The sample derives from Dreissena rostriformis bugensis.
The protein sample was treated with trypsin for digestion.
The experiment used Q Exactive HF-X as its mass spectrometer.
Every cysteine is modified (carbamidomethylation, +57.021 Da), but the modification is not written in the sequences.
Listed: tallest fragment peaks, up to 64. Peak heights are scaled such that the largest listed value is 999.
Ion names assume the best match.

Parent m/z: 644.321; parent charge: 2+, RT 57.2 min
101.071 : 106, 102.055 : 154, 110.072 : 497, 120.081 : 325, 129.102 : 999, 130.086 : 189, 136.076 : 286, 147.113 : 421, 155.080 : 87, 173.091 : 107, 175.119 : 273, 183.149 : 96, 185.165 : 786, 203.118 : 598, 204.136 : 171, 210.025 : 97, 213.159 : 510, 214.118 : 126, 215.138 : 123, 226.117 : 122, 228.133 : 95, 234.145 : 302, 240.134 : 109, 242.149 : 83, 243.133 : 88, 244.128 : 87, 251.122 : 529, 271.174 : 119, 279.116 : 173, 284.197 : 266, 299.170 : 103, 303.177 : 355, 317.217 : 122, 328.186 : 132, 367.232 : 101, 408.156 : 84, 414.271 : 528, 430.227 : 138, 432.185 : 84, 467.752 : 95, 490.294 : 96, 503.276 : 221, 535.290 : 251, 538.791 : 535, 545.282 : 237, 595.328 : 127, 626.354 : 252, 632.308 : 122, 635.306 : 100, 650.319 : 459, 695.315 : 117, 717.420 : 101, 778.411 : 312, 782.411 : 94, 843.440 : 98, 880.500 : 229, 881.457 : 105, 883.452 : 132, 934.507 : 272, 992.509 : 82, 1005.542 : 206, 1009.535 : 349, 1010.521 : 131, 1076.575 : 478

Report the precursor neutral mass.
Evaluating 2 × (m/z − 1.00728) gives 1286.627 Da.

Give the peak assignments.
147.113 → y1
490.294 → y4
717.420 → y6
880.500 → y7
1009.535 → y8
279.116 → b2
408.156 → b3
129.102 → y1-H2O
130.086 → y1-NH3
992.509 → y8-NH3
251.122 → a2
635.306 → precursor-H2O++
102.055 → immonium E
120.081 → immonium F
136.076 → immonium Y

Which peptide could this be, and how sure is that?
FMEYNLNTKK
Reliability: 0.99
Alternatives: -

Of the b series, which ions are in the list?
b2 and b3.

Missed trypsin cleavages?
Count: 1. Location: after K9.